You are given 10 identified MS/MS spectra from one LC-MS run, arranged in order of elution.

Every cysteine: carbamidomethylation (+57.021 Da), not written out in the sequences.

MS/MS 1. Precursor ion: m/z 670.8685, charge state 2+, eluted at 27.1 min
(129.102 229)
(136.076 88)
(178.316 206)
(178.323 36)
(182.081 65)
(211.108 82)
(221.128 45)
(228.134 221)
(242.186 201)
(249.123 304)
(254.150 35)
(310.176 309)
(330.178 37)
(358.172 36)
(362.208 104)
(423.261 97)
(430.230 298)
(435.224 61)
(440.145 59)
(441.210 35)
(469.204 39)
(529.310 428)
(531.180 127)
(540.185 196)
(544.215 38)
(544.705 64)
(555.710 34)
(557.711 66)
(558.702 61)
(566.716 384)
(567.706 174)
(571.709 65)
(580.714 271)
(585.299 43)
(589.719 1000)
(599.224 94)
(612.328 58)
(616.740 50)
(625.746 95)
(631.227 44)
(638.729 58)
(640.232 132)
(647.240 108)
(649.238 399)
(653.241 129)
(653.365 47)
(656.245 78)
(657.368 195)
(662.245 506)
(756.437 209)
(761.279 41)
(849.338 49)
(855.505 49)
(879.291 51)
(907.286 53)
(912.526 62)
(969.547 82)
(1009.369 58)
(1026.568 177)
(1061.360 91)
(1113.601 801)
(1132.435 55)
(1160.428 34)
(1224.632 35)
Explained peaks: b2-NH3 = 211.108; b2 = 228.134; b6-NH3 = 469.204; y5 = 529.310; b7 = 585.299; y13-H2O 2+ = 612.328; y6 = 657.368; y7 = 756.437; y8 = 855.505; y9 = 912.526; y10 = 969.547; y11 = 1026.568; y12 = 1113.601; y13-NH3 = 1224.632
Leading candidate: VQSGGGVVQPGRSL, probability 0.99
Formula: C56H97N19O19
Calculated mass: 1339.7208 Da
Precursor error: +1.2 ppm
Matched intensity: 26%
Taxon: Homo sapiens
Order not shown by the fragments: V1-Q2, P10-L14

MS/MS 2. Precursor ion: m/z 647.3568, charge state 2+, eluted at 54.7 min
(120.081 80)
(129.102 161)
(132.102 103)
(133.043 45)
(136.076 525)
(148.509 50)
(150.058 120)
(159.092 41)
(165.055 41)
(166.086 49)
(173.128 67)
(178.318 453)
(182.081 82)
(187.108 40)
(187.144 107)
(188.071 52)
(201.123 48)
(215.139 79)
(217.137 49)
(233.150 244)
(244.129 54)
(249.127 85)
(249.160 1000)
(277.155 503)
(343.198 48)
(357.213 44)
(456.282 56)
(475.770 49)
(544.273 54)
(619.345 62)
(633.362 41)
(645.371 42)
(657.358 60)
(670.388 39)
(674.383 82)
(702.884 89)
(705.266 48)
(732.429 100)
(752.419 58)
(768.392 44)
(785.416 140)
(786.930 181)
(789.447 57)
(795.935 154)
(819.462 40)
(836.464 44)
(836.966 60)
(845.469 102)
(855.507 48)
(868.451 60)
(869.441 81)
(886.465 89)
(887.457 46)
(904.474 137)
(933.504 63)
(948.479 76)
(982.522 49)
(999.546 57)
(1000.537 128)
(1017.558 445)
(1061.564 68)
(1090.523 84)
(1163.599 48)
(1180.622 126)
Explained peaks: y1 = 132.102; imm. Y = 136.076; internal VS = 187.108; y2-H2O = 215.139; y2 = 233.150; internal DK = 244.129; a2 = 249.160; b2 = 277.155; y3-H2O = 343.198; internal LDK = 357.213; internal LDKV = 456.282; y5-H2O = 544.273; b5 = 633.362; b6 = 732.429; y7 = 789.447; b7 = 819.462; y8-H2O = 886.465; y8 = 904.474; b8 = 933.504; y9-H2O = 999.546; y9-NH3 = 1000.537; y9 = 1017.558; b9 = 1061.564; y10-NH3 = 1163.599; y10 = 1180.622
Leading candidate: IYLDKVSNQTL, probability 0.99
Formula: C58H96N14O19
Calculated mass: 1292.6976 Da
Precursor error: +1.1 ppm
Matched intensity: 56%
Taxon: Homo sapiens
Order not shown by the fragments: none

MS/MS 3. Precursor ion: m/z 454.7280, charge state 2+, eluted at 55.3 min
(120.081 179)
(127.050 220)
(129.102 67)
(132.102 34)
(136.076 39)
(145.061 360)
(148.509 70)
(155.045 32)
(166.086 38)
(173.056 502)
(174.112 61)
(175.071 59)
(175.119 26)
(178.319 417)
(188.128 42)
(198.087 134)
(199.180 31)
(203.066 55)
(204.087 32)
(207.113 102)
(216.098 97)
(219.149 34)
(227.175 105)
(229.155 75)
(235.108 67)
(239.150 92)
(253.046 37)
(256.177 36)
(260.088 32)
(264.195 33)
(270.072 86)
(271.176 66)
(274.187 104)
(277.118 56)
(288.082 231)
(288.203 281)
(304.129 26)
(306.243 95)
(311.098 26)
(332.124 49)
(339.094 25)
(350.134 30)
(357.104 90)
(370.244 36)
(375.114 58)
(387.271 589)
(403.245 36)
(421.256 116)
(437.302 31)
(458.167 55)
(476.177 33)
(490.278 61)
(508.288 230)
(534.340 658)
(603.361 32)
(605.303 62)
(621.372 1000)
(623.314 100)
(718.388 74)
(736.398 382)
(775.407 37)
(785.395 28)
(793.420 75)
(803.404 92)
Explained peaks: imm. F = 120.081; y1 = 132.102; a2 = 145.061; b2-H2O = 155.045; b2 = 173.056; internal DS-CO = 175.071; internal DS = 203.066; internal SF-CO = 207.113; internal SF = 235.108; internal VR = 256.177; a3 = 260.088; b3-H2O = 270.072; y2-NH3 = 271.176; b3 = 288.082; y2 = 288.203; internal DSF-H2O = 332.124; internal DSF = 350.134; b4-H2O = 357.104; y3-NH3 = 370.244; b4 = 375.114; y3 = 387.271; internal FVR = 403.245; internal SFVR = 490.278; y4 = 534.340; y5-H2O = 603.361; y5 = 621.372; y6-H2O = 718.388; y6 = 736.398; y7-H2O = 775.407; y7 = 793.420
Leading candidate: DGDSFVRL, probability 0.99
Formula: C39H61N11O14
Calculated mass: 907.4399 Da
Precursor error: +1.7 ppm
Matched intensity: 66%
Taxon: Homo sapiens
Order not shown by the fragments: none

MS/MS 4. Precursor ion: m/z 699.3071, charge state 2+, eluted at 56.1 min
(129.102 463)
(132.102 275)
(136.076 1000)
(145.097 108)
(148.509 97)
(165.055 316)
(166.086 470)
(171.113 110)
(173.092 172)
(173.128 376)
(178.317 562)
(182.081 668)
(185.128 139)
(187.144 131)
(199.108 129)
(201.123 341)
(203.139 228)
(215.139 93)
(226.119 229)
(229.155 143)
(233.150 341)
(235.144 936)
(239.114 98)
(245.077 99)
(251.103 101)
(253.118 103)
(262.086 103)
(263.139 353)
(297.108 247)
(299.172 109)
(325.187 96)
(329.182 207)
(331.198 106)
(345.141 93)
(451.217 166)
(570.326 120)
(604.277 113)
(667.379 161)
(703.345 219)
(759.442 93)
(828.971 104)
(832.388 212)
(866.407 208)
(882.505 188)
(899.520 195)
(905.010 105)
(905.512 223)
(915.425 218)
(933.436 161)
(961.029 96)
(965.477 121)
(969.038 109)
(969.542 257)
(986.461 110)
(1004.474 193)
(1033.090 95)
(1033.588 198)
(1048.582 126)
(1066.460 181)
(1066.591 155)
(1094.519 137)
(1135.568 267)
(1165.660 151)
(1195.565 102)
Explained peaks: imm. Y = 136.076; y1 = 182.081; b2 = 185.128; y2 = 297.108; b4 = 329.182; b6 = 570.326
Leading candidate: AISGLQSEDEADY, probability 0.90
Formula: C58H88N14O26
Calculated mass: 1396.5994 Da
Precursor error: +0.2 ppm
Matched intensity: 17%
Order not shown by the fragments: A1-I2, S3-G4, L5-Q6, S7-A11
Apparently also in the isolation window: VYGGETKMVETAL/2 at m/z 699.35, with y1 = 132.102; y2 = 203.139; b2 = 263.139; b8 = 866.407; b9 = 965.477; b10 = 1094.519; y11 = 1135.568; b11 = 1195.565

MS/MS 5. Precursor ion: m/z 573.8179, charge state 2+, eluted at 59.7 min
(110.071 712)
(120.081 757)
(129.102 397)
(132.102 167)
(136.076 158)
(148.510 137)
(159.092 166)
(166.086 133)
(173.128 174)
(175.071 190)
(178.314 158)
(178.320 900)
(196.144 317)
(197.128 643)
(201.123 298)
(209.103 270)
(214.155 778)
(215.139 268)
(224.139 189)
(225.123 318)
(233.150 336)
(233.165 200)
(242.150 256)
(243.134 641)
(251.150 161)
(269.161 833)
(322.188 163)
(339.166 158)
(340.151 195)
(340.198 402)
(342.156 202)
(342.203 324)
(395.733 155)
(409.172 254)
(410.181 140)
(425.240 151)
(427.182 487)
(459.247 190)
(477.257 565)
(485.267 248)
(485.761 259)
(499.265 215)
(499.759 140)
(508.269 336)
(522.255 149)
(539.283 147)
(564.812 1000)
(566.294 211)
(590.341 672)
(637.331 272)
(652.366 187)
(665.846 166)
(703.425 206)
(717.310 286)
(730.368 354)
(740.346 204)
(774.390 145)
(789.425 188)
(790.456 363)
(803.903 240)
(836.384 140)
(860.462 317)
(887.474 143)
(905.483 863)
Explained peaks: imm. H = 110.071; y1 = 132.102; internal SL-CO = 173.128; internal SL = 201.123; internal HA = 209.103; a2 = 214.155; b2-H2O = 224.139; b2-NH3 = 225.123; b2 = 242.150; y2-H2O = 251.150; y2 = 269.161; y3-H2O = 322.188; b3-H2O = 339.166; b3-NH3 = 340.151; y3 = 340.198; y7 2+ = 395.733; b4-NH3 = 427.182; y4-H2O = 459.247; y4 = 477.257; b9-H2O 2+ = 499.265; b9-NH3 2+ = 499.759; b9 2+ = 508.269; b5-H2O = 539.283; parent-H2O 2+ = 564.812; y5 = 590.341; b6-H2O = 652.366; y6 = 703.425; b7-H2O = 789.425; y7 = 790.456; b8-H2O = 860.462; y8-H2O = 887.474; y8 = 905.483
Leading candidate: QLDSLLHAHL, probability 0.99
Formula: C51H83N15O15
Calculated mass: 1145.6193 Da
Precursor error: +1.7 ppm
Matched intensity: 55%
Taxon: Homo sapiens
Order not shown by the fragments: Q1-L2

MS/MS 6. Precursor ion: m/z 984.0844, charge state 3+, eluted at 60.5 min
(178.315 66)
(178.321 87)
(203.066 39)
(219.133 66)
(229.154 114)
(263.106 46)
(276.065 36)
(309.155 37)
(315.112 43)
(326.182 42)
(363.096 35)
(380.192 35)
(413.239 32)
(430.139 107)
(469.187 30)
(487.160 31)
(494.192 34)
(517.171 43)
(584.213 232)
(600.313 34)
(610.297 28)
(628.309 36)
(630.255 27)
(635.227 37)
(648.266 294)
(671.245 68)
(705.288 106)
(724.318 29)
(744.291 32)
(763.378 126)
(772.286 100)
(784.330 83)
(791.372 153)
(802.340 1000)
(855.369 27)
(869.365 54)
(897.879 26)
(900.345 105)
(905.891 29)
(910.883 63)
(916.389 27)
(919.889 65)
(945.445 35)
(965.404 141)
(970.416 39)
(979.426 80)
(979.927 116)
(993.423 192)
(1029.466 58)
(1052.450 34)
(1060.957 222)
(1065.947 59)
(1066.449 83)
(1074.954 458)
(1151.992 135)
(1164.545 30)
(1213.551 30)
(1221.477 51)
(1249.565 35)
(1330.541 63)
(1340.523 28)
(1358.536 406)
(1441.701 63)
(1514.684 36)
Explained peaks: internal DS = 203.066; y2 = 219.133; internal CD = 276.065; internal PGPG = 309.155; internal PGC = 315.112; internal CDS = 363.096; internal PPGQ = 380.192; internal PGCD = 430.139; internal PGPGC = 469.187; y4 = 494.192; internal PGCDS = 517.171; internal PGPGCD = 584.213; internal PPGQTF = 628.309; y6-H2O = 630.255; b6 = 635.227; y6 = 648.266; y7 = 705.288; a7 = 744.291; b7 = 772.286; y8-H2O = 784.330; y8 = 802.340; b16 2+ = 869.365; b8 = 900.345; b17-H2O 2+ = 910.883; b17 2+ = 919.889; y9 = 965.404; b18 2+ = 993.423; b19-H2O 2+ = 1065.947; b19-NH3 2+ = 1066.449; b19 2+ = 1074.954; b21 2+ = 1151.992; b11 = 1221.477; a12 = 1330.541; b12-H2O = 1340.523; b12 = 1358.536
Leading candidate: ASCGCVHQGTYHPPGQTFYPGPGCDSL, probability 0.99
Formula: C126H180N36O41S3
Calculated mass: 2949.2269 Da
Precursor error: +1.5 ppm
Matched intensity: 71%
Taxon: Homo sapiens
Order not shown by the fragments: A1-V6, G9-Y11, P13-Q16, P22-G23, C24-D25, S26-L27

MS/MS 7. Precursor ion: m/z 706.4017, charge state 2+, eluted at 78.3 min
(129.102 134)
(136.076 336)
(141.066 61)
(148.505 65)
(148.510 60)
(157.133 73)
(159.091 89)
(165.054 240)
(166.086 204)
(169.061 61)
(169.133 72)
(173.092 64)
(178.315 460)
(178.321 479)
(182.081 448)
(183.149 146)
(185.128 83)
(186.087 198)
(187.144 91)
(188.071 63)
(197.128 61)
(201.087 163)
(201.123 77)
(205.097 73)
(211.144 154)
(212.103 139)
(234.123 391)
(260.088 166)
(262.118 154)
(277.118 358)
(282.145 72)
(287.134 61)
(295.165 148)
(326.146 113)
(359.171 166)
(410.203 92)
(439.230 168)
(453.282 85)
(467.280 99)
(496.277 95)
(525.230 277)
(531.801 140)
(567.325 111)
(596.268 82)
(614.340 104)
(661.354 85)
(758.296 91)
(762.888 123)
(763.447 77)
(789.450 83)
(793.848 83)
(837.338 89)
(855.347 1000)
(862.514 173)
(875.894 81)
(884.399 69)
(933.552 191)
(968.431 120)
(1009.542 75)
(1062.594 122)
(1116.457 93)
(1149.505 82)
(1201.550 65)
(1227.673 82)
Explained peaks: a2 = 157.133; y1 = 166.086; b2 = 185.128; y2-H2O = 277.118; y11 2+ = 614.340; y6 = 661.354; y7 = 789.450; y11 = 1227.673
Leading candidate: LAPNNLKPVVAEF, probability 0.90
Formula: C66H106N16O18
Calculated mass: 1410.7871 Da
Precursor error: +1.2 ppm
Matched intensity: 11%
Taxon: Homo sapiens
Order not shown by the fragments: L1-A2, P3-L6, P8-E12

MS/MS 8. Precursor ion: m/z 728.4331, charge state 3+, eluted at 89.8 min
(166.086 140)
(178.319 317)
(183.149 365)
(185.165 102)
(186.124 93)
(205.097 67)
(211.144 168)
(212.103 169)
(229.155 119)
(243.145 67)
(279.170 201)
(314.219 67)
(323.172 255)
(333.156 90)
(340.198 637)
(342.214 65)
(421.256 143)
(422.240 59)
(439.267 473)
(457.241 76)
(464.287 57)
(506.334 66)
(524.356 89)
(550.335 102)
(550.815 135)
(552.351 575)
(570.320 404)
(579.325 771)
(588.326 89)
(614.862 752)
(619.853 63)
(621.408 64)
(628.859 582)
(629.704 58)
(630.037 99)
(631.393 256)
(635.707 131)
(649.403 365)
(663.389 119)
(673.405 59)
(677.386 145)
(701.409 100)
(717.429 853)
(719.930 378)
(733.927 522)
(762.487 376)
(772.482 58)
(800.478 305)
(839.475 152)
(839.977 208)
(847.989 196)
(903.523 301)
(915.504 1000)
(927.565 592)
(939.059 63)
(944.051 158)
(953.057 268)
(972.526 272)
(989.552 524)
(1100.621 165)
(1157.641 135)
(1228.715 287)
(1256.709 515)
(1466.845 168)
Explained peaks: y1 = 166.086; internal PI-CO = 183.149; internal GK = 186.124; b2 = 205.097; internal PI = 211.144; internal PN = 212.103; internal NK = 243.145; y2 = 279.170; b3 = 333.156; internal PNK = 340.198; internal NKV = 342.214; internal PIPN = 422.240; internal PNKV = 439.267; y8 2+ = 464.287; y4 = 506.334; internal PIPNK = 550.335; b10 2+ = 550.815; internal PNKVI = 552.351; b5-H2O = 570.320; b11 2+ = 579.325; b5 = 588.326; b12-H2O 2+ = 619.853; b12 2+ = 628.859; internal PIPNKV = 649.403; b13 2+ = 677.386; b6 = 701.409; y6 = 717.429; b14 2+ = 733.927; a7 = 772.482; b7 = 800.478; b16 2+ = 839.475; b16 2+ M+1 = 839.977; b17 2+ = 903.523; b8 = 915.504; y8 = 927.565; b18-H2O 2+ = 944.051; b18 2+ = 953.057; b9 = 972.526; b10 = 1100.621; b11 = 1157.641; a12 = 1228.715; b12 = 1256.709; b14 = 1466.845
Leading candidate: FGQVRLVDGKGVPIPNKVIF, probability 0.90
Formula: C103H167N27O25
Calculated mass: 2182.2626 Da
Precursor error: +6.8 ppm
Matched intensity: 74%
Taxon: Homo sapiens
Order not shown by the fragments: F1-G2, V4-R5, P15-N16

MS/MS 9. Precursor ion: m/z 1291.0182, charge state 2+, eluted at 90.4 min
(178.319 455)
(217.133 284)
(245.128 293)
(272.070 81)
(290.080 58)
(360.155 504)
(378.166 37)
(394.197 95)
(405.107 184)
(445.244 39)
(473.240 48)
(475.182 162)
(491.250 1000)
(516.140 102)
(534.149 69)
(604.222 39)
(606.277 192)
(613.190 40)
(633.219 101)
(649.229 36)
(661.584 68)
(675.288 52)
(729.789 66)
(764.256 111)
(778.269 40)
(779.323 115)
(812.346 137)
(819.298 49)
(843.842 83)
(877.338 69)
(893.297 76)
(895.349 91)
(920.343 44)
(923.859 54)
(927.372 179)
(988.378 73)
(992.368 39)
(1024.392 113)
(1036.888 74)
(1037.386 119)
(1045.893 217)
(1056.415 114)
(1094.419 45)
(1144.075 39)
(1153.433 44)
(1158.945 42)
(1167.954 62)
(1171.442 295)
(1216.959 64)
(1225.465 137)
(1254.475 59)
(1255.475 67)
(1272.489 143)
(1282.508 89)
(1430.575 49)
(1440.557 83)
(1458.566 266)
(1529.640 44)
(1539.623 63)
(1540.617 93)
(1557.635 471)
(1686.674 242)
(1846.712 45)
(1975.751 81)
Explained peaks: internal PF-CO = 217.133; internal PF = 245.128; internal EC-H2O = 272.070; internal EC = 290.080; internal DPF = 360.155; y3 = 394.197; internal CED = 405.107; y4-H2O = 473.240; internal DPFD = 475.182; y4 = 491.250; internal ECED = 534.149; y5 = 606.277; b6 = 675.288; b12 2+ = 729.789; b13 2+ = 779.323; b7 = 812.346; b14 2+ = 843.842; y7-H2O = 877.338; y7 = 895.349; b15 2+ = 923.859; b8 = 927.372; b16 2+ = 988.378; y8 = 1024.392; b17-H2O 2+ = 1036.888; b17-NH3 2+ = 1037.386; b17 2+ = 1045.893; b9 = 1056.415; b18 2+ = 1094.419; b10-H2O = 1153.433; b19-H2O 2+ = 1158.945; b19 2+ = 1167.954; b10 = 1171.442; b20-NH3 2+ = 1216.959; b20 2+ = 1225.465; b11-H2O = 1254.475; b11-H2O M+1 = 1255.475; b11 = 1272.489; parent-NH3 2+ = 1282.508; a12 = 1430.575; b12-H2O = 1440.557; b12 = 1458.566; a13 = 1529.640; b13-H2O = 1539.623; b13-NH3 = 1540.617; b13 = 1557.635; b14 = 1686.674; b15 = 1846.712; b16 = 1975.751
Leading candidate: GKNTCNHDEDTWVECEDPFDL, probability 0.99
Formula: C107H153N29O42S2
Calculated mass: 2580.0169 Da
Precursor error: +1.9 ppm
Matched intensity: 84%
Taxon: Homo sapiens
Order not shown by the fragments: G1-N6

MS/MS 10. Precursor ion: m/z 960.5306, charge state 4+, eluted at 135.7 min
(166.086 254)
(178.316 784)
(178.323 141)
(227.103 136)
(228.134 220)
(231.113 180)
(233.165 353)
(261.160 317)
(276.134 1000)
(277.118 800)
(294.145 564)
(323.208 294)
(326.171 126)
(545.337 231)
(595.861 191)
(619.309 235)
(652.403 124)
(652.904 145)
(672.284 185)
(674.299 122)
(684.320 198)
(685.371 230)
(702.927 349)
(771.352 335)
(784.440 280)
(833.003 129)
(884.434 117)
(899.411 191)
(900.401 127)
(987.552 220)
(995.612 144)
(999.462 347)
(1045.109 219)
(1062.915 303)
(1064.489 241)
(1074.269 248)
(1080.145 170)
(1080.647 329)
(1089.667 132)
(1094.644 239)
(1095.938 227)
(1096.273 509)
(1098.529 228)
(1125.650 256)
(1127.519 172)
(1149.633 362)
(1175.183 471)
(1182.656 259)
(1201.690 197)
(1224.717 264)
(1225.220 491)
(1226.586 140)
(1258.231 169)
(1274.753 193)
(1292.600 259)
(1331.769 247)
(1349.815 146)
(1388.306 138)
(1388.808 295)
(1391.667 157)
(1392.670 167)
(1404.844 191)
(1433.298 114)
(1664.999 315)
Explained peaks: y1 = 166.086; a2 = 233.165; b2 = 261.160; y2-H2O = 276.134; y2-NH3 = 277.118; y2 = 294.145; internal PPK = 323.208; internal PEV = 326.171; y5 = 619.309; internal PKVTCV = 685.371; b15 2+ = 833.003; y9 = 1064.489; b29 3+ = 1074.269; b20 2+ = 1125.650; b31 3+ = 1149.633; b21 2+ = 1175.183; b32 3+ = 1182.656; b22 2+ = 1224.717; b22 2+ M+1 = 1225.220; y11 = 1292.600; b24 2+ = 1331.769; b12 = 1349.815; b25 2+ = 1388.306; b25 2+ M+1 = 1388.808; y12 = 1391.667; y12 M+1 = 1392.670; b15 = 1664.999
Leading candidate: IFPPKPKDVLTITLTPKVTCVVVDISKDDPEVQF, probability 0.90
Formula: C177H288N40O52S
Calculated mass: 3838.0842 Da
Precursor error: +2.4 ppm
Matched intensity: 51%
Order not shown by the fragments: I1-F2, P3-I12, T13-T15, P16-C20, S26-D29, P30-E31

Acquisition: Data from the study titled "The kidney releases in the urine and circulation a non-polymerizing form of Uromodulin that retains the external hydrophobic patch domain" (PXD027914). Sample species: Homo sapiens. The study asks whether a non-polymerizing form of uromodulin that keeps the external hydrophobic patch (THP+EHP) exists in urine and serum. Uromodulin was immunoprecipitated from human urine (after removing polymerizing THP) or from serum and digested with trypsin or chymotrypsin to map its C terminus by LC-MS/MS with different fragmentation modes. Recorded for this sample: method: Orbitrap Fusion Lumos, chymotrypsin digest, EThcD. Digestion of the proteins employed chymotrypsin. Fragmentation | HCD.